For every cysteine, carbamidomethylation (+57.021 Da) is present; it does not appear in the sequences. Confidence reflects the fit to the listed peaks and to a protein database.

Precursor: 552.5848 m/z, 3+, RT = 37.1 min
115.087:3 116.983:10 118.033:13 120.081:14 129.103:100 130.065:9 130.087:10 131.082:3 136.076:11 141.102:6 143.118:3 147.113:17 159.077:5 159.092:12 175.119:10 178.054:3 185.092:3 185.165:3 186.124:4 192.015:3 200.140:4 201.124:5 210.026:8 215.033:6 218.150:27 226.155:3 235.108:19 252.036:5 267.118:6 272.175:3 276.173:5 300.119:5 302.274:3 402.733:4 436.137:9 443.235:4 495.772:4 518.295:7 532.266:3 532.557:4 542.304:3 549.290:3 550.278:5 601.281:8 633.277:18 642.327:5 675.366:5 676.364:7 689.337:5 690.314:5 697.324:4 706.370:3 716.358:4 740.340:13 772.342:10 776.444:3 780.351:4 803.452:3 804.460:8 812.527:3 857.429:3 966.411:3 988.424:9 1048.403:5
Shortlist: {"DFKPSDWM(ox)DGKDAK": 0.99}
Modifications: oxidation on M8
Elemental formula: C72H106N18O25S
Monoisotopic mass: 1654.7297 Da
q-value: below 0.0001
Protein match: Nodulation protein E (KAS, D8LRQ2)
Location: 118-131
Protein's organism: Ectocarpus siliculosus
Measured neutral mass: 1654.733 Da
Residues whose order the peaks leave open: D1-F2, P4-D6, M8-D9, G10-D12
Matched peaks:
imm. F: 120.08
y1-H2O: 129.10
y1-NH3: 130.09
y1: 147.11
imm. W: 159.09
y2-H2O: 200.14
y2-NH3: 201.12
y2: 218.15
a2: 235.11
internal PSD: 300.12
y5: 518.30
y11-CH4SO^2+: 601.28
y11^2+: 633.28
b6: 690.31
y12^2+: 697.32
y7-CH4SO: 716.36
y7: 780.35

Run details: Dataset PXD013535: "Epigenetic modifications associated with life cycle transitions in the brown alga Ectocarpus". The sample is from Ectocarpus siliculosus. Conditions of this sample: strain: Ec32; material: histones from isolated nuclei; extract: acid-extracted histones, SDS-PAGE gel band, protease digest. Proteolysis: trypsin. Instrument and fragmentation method: Q Exactive HF-X, HCD.